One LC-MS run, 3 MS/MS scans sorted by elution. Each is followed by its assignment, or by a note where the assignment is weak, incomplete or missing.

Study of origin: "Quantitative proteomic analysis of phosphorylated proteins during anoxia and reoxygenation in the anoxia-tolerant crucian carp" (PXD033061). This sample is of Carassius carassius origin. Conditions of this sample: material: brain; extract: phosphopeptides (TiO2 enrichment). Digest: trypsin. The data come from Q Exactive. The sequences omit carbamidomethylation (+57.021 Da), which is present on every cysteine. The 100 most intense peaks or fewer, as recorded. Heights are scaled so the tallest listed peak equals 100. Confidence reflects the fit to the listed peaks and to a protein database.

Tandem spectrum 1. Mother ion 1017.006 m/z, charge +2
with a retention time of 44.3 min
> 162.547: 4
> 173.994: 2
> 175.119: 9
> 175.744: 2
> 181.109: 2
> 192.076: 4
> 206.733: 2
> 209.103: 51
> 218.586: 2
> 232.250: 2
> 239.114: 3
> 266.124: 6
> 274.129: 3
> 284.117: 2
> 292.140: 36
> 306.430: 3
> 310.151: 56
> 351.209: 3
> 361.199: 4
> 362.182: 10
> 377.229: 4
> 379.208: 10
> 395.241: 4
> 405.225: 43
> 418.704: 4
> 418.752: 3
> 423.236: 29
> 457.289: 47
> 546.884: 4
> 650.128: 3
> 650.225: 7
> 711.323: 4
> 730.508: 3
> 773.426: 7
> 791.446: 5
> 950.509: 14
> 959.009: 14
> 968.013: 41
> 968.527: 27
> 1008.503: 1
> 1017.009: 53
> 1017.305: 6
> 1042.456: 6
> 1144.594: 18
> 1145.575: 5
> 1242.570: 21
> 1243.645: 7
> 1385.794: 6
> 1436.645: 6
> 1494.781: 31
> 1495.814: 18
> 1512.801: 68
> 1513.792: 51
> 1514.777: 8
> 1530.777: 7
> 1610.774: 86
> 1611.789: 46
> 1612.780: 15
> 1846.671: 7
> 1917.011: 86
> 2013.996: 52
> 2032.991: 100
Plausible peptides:
* AHTLPATVSLTTESS(+79.97)PGKR | 90%
* AHTLPATVSLTTES(+79.97)SPGKR | 5%
Same sequence; the site is what is uncertain.
Cleavages seen: 8 of 18
Precursor neutral mass: 2031.997 Da
Residues the ladder does not order: A1-H2, P5-V8, S9-L10, T11-E13, S14-S15, P16-K18
Fragment ions (best match):
y15+	1610.774
y15-H3PO4+	1512.801
b3+	310.151
parent++	1017.009
y15-H3PO4+ iso1	1513.792
b2+	209.103
y4+	457.289
y15+ iso1	1611.789
b4-H2O+	405.225
parent-H3PO4++	968.013
b3-H2O+	292.140
b4+	423.236
y11+	1242.570
y11-H3PO4+	1144.594
y15+ iso2	1612.780
y1+	175.119
b8-H2O+	773.426
y9+	1042.456
b8+	791.446
y6+	711.323
a4+	395.241
internal-HT	239.114
a2+	181.109
parent-NH3++	1008.503

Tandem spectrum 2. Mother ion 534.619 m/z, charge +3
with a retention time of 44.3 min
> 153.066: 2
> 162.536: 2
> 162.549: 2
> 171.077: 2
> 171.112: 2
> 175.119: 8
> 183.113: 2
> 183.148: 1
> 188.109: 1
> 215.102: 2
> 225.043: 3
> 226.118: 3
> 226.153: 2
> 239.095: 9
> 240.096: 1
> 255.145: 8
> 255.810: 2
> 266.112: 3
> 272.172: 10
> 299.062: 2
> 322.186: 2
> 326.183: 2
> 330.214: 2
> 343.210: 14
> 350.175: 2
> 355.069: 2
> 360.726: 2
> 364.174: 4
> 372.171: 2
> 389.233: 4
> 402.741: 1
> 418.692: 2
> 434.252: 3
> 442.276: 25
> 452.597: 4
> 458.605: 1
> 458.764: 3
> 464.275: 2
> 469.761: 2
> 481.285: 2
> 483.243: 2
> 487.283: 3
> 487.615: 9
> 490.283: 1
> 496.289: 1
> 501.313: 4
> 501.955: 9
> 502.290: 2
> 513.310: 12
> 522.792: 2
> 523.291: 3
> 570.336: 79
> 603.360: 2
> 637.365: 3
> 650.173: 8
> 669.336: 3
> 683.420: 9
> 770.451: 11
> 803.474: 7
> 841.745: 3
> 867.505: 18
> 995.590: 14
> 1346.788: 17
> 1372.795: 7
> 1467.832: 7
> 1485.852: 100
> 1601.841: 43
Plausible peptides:
* (+42.01)-ATS(+79.97)PKKPSLGAVAPR | 98%
Cleavages seen: 11 of 14
Precursor neutral mass: 1600.835 Da
Residues the ladder does not order: A1-T2, S3-K5
Fragment ions:
y6+	570.336
parent+	1601.841
y4+	442.276
y9+	867.505
y3+	343.210
y10+	995.590
y5+	513.310
y8+	770.451
y2+	272.172
y7+	683.420
parent-H3PO4+++	501.955
y1+	175.119
y2-NH3+	255.145
b6-H3PO4+	637.365
y9++	434.252
y3-NH3+	326.183
parent-H3PO4+++ iso1	502.290
internal-PK	226.153
internal-LG	171.112
b2+	215.102
y5-NH3+	496.289

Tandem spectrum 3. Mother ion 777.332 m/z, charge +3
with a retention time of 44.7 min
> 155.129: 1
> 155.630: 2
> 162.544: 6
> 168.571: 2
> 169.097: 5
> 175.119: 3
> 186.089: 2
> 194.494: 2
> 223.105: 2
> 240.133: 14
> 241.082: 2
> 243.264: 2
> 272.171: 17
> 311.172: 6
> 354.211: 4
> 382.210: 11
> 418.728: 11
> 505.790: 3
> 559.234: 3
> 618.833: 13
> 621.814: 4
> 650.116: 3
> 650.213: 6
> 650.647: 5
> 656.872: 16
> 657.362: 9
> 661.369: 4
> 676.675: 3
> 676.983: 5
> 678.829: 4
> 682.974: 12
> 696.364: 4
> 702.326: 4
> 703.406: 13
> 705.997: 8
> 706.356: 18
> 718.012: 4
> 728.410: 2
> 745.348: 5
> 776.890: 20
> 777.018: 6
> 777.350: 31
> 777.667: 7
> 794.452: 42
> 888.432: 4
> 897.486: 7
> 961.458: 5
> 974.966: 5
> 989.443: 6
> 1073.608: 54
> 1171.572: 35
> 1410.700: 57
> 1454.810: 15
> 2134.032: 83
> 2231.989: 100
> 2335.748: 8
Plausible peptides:
* ANS(+79.97)SDSERS(+79.97)PELGHSTQVLR | 70%
* ANSS(+79.97)DSERS(+79.97)PELGHSTQVLR | 10%
* ANS(+79.97)SDS(+79.97)ERSPELGHSTQVLR | 5%
Same sequence; the site is what is uncertain.
Precursor neutral mass: 2328.974 Da
Fragment ions (best match):
y6+	703.406
y11++	618.833
y8+	897.486
y17++	989.443
y15++	888.432
y12++	702.326
y9++	505.790
y1+	175.119
b2+	186.089